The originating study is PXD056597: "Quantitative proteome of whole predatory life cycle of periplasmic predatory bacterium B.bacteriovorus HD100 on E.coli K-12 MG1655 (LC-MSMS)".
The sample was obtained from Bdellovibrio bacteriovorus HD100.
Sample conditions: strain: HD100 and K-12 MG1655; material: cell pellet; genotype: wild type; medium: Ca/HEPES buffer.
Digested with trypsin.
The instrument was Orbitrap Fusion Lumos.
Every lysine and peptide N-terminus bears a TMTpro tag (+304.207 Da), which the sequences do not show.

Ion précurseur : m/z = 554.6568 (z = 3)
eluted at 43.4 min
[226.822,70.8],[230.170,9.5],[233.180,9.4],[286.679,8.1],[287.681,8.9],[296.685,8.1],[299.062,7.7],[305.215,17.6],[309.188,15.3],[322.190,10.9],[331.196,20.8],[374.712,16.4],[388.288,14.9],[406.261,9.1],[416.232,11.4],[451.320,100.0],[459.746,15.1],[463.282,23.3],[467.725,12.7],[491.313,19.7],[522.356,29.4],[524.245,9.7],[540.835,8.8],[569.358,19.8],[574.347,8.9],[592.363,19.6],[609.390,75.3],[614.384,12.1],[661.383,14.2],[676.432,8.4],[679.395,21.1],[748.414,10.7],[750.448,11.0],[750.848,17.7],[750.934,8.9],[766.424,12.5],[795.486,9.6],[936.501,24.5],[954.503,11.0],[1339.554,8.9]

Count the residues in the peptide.
It has 11 residues.

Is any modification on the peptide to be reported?
No, none.

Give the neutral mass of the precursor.
1660.949 Da; that is (m/z − 1.00728) times 3.

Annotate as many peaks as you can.
- y1+, 451.320
- y2+, 522.356
- y3+, 609.390
- y5+, 795.486
- b2+, 491.313
- b3+, 592.363
- b4+, 679.395
- b5+, 766.424
- b7+, 954.503
- y3-NH3++, 296.685
- b3-H2O+, 574.347
- b4-H2O+, 661.383
- b5-H2O+, 748.414
- b7-H2O+, 936.501
- cleaved tag, 305.215

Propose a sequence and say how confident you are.
SVTSSTSVSAK
Posterior probability: 99%

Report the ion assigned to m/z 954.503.
Peak at m/z 954.503, assigned b7+: the first 7 residues (SVTSSTS), charge 1+.

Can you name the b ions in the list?
b2, b3, b4, b5 and b7.